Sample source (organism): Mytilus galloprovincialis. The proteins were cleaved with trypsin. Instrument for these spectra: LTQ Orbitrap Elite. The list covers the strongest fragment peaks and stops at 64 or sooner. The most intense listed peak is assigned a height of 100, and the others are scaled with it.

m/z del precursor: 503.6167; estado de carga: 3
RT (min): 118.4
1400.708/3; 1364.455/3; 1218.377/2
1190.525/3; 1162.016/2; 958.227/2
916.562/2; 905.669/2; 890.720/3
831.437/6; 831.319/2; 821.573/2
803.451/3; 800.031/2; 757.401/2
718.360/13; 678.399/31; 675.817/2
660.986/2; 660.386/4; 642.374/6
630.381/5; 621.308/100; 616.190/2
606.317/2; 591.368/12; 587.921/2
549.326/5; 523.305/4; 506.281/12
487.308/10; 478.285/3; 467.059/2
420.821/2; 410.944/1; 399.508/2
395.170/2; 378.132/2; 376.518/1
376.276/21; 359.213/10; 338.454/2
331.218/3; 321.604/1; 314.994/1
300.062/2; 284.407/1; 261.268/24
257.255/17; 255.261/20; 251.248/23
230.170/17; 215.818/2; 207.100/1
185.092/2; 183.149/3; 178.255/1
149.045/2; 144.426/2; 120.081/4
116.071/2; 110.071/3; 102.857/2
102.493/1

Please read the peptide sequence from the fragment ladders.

The precursor ion (m/z 503.6167, charge 3+) has a neutral mass of 1507.828 Da.

Starting from water plus a proton (19.018), the y series reads from the C-terminus:
y1 376.276: +357.258 = K(+229.16)
y3 591.368: +215.092 = a gap that fits N + T, or Q + S (order open)
y4 678.399: +87.031 = S
Taking the last y ion from MH+ leaves 830.44 = a gap of unknown composition

The b series is read from the N-terminus and starts from a proton (1.007):
b1 359.213: +358.206 = E with the terminal +229.16
b2 506.281: +147.068 = F
b3 621.308: +115.027 = D
b4 718.360: +97.052 = P

Joining the ladders at b 718.360 and y 678.399: 113.08 = L/I

Combined: (tmt)-EFDPLS<215.092>K(tmt). These steps give only the mass of each gap. Each L may be isoleucine.

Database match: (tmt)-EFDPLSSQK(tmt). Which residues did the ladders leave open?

SQ accounts for the 215.092 gap (calc. 215.091).
Peptide mass: 1507.829 Da (calculated).

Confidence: 99%
What each peak is: immonium F 120.081, cleaved tag 230.170, a1 331.218, b1 359.213, y1 376.276, a2 478.285, y2-17 487.308, b2 506.281, y3 591.368, b3 621.308, y4-18 660.386, y4 678.399, b4 718.360